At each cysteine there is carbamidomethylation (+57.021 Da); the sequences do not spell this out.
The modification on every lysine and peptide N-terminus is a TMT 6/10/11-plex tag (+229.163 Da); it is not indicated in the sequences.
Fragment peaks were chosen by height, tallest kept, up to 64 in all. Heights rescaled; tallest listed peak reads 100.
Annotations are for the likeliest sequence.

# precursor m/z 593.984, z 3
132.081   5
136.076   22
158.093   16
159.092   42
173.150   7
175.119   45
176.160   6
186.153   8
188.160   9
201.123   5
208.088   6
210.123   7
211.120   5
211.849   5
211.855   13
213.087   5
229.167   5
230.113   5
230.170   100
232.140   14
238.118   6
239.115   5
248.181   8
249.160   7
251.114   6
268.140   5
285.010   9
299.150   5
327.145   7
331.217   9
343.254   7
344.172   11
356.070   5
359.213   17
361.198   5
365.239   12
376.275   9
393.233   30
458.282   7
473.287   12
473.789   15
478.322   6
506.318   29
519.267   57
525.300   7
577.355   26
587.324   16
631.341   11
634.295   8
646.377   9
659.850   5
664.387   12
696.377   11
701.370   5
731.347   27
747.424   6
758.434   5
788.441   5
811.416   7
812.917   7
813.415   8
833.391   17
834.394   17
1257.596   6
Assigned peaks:
| m/z | ion |
|---|---|
| 175.119 | y1 |
| 361.198 | y2 |
| 519.267 | y4 |
| 634.295 | y5 |
| 731.347 | y6 |
| 393.233 | b1 |
| 506.318 | b2 |
| 577.355 | b3 |
| 664.387 | b4 |
| 525.300 | b7 2+ |
| 631.341 | b9 2+ |
| 659.850 | b10 2+ |
| 158.093 | y1-NH3 |
| 344.172 | y2-NH3 |
| 1257.596 | y11-NH3 |
| 646.377 | b4-H2O |
| 747.424 | b5-H2O |
| 701.370 | b11-H2O 2+ |
| 365.239 | a1 |
| 478.322 | a2 |
| 213.087 | int PD |
| 230.113 | int TQ |
| 136.076 | immonium Y |
| 159.092 | immonium W |
| 230.170 | tag ion |
Possible peptides:
  YIASTQRPDGTWR (confidence 99%)
Modifications: only the fixed ones
Calculated monoisotopic mass: 1778.9267 Da
Cleavages seen: 10 of 12
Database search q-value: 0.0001
Protein's organism: Mus musculus
Precursor neutral mass: 1778.930 Da

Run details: Sample species: Mus musculus. The sample: material: liver. Protease: trypsin. MS used: Q Exactive HF.